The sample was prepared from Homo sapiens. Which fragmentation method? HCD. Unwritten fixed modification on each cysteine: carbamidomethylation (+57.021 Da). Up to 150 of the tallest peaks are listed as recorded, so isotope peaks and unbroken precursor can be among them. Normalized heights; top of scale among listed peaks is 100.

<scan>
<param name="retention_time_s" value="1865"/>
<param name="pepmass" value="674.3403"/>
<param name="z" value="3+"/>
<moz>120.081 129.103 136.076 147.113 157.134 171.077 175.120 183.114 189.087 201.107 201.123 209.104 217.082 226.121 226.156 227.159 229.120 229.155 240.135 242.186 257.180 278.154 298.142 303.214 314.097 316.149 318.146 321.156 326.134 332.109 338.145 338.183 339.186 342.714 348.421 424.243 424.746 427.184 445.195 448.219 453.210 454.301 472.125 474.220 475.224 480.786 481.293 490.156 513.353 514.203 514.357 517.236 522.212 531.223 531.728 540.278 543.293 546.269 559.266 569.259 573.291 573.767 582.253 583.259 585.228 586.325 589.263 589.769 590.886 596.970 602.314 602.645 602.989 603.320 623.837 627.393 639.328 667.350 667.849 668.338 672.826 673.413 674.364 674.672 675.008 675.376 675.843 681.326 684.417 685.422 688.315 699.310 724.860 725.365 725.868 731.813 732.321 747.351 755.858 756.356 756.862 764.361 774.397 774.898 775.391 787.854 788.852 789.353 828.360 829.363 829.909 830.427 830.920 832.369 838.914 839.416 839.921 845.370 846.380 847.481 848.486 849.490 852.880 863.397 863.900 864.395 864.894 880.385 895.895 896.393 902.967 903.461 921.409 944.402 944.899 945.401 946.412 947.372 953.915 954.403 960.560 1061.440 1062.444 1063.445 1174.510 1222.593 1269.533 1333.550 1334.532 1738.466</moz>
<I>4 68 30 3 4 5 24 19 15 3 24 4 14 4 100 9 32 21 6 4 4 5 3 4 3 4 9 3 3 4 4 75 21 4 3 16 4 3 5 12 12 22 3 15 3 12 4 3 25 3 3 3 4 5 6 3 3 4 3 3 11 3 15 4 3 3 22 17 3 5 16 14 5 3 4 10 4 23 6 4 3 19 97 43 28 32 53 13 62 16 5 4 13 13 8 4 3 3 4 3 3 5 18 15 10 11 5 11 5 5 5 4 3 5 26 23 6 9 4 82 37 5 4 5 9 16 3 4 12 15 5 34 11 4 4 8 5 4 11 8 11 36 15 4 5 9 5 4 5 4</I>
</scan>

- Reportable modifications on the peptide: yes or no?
  Negative.

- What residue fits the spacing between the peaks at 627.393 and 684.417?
  Peak-to-peak difference 57.024; matches glycine (G), residue mass 57.021.

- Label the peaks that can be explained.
  175.120 (y1) | 303.214 (y2) | 513.353 (y4) | 257.180 (y4++) | 627.393 (y5) | 684.417 (y6) | 342.714 (y6++) | 847.481 (y7) | 424.243 (y7++) | 960.560 (y8) | 480.786 (y8++) | 623.837 (y11++) | 667.350 (y12++) | 724.860 (y13++) | 774.397 (y14++) | 838.914 (y15++) | 902.967 (y16++) | 602.314 (y16+++) | 217.082 (b2) | 474.220 (b4) | 573.291 (b5) | 688.315 (b6) | 832.369 (b8) | 1061.440 (b10) | 531.223 (b10++) | 1174.510 (b11) | 829.909 (y15-H2O++) | 522.212 (b10-H2O++) | 189.087 (a2) | 668.338 (p-H2O+++) | 448.219 (internal IYGN) | 136.076 (Y immonium) | 424.746 (y7++ isotope) | 475.224 (b4 isotope) | 514.357 (y4 isotope) | 531.728 (b10++ isotope) | 602.645 (y16+++ isotope) | 667.849 (y12++ isotope) | 685.422 (y6 isotope) | 725.365 (y13++ isotope) | 725.868 (y13++ 2nd isotope) | 774.898 (y14++ isotope) | 839.416 (y15++ isotope) | 839.921 (y15++ 2nd isotope) | 848.486 (y7 isotope) | 849.490 (y7 2nd isotope) | 1062.444 (b10 isotope) | 1063.445 (b10 2nd isotope)

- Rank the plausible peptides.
  SEKEVDSGNDIYGNPIKR
Confidence: 0.99